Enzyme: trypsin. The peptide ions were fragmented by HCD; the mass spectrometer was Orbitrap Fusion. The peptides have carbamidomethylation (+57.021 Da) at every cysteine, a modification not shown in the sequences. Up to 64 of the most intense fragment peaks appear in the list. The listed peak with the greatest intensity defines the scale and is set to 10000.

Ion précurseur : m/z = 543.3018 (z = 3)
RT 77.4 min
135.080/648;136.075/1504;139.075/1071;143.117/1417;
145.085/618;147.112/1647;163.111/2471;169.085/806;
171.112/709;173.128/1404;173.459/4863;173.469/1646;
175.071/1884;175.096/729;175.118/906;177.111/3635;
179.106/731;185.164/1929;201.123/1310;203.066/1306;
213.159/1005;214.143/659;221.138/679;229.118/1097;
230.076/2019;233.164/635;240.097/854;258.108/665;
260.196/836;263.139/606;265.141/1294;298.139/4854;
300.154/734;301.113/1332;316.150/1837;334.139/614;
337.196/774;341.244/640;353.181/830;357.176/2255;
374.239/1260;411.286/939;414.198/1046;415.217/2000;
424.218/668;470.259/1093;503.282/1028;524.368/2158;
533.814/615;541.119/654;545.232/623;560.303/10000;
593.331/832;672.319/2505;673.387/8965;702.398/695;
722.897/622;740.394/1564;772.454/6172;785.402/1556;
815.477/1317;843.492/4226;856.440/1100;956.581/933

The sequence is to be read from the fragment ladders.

Precursor m/z = 543.3018, charge = 3+, neutral mass = 1626.884 Da.

y ladder, starting at 19.018 for water plus a proton, read from the C-terminus:
y1 147.112: +128.094 = K
y2 260.196: +113.084 = L/I
y3 374.239: +114.043 = N
y4 503.282: +129.043 = E
y5 560.303: +57.021 = G
y6 673.387: +113.084 = L/I
y7 772.454: +99.067 = V
y8 843.492: +71.038 = A
y9 956.581: +113.089 = L/I
From the end of the y ladder to the whole peptide (MH+): 671.31 = a gap (residues unknown)

With a proton (1.007) as the starting point, the b ladder from the N-terminus reads:
b2 203.066: +202.059 = a gap consistent with A + M, or D + S
b3 316.150: +113.084 = L/I
b4 415.217: +99.067 = V
b6 672.319: +257.102 = a gap consistent with A + W, or C(+57.02) + P, or E + Q
b7 785.402: +113.083 = L/I
b8 856.440: +71.038 = A

The steps fix [202.059]LV[257.102]LAVLGENLK, where a mass stands for residues that they leave open. L = Leu or Ile.

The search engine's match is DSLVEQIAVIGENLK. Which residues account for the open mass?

202.059: DS, 202.059 by calculation
257.102: EQ, 257.101 by calculation
Peptide mass: 1626.883 Da (calculated).

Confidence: 99%
Identified fragments: {"147.112": "y1", "260.196": "y2", "374.239": "y3", "503.282": "y4", "560.303": "y5", "673.387": "y6", "337.196": "y6++", "772.454": "y7", "843.492": "y8", "956.581": "y9", "203.066": "b2", "316.150": "b3", "415.217": "b4", "672.319": "b6", "785.402": "b7", "856.440": "b8", "533.814": "y10-H2O++", "298.139": "b3-H2O", "175.071": "a2", "143.117": "internal-AV-CO", "171.112": "internal-AV", "173.128": "internal-SL-CO", "185.164": "internal-LV-CO", "201.123": "internal-SL", "213.159": "internal-LV", "229.118": "internal-VE", "240.097": "internal-EQ-H2O", "258.108": "internal-EQ", "300.154": "internal-IGE", "301.113": "internal-GEN", "357.176": "internal-VEQ", "414.198": "internal-IGEN", "470.259": "internal-LVEQ"}